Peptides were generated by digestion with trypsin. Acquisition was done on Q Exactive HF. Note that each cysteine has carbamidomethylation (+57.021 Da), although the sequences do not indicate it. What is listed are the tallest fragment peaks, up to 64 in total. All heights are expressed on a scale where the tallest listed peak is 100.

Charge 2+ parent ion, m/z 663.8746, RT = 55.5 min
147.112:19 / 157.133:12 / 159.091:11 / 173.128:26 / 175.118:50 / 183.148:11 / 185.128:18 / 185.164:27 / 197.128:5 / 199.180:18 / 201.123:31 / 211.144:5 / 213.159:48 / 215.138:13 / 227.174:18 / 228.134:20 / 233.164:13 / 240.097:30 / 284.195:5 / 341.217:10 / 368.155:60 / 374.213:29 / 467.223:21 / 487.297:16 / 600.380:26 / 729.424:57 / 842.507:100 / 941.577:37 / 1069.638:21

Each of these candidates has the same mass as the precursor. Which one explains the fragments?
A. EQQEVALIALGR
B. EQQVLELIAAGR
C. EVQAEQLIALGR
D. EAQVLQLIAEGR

EQQVLELIAAGR, labeled B. A count of matched b and y ions gives 3 for A, 8 for B, 1 for C and 1 for D.

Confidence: secure, 99%
Fragment matches:
| m/z | ion |
|---|---|
| 157.133 | int. IA-28 |
| 175.118 | y1 |
| 185.128 | int. IA |
| 185.164 | int. VL-28 |
| 199.180 | int. LI-28 |
| 213.159 | int. VL |
| 227.174 | int. LI |
| 228.134 | int. QV |
| 240.097 | b2-18 |
| 341.217 | int. QVL |
| 368.155 | b3-18 |
| 374.213 | y4 |
| 467.223 | b4-18 |
| 487.297 | y5 |
| 600.380 | y6 |
| 729.424 | y7 |
| 842.507 | y8 |
| 941.577 | y9 |
| 1069.638 | y10 |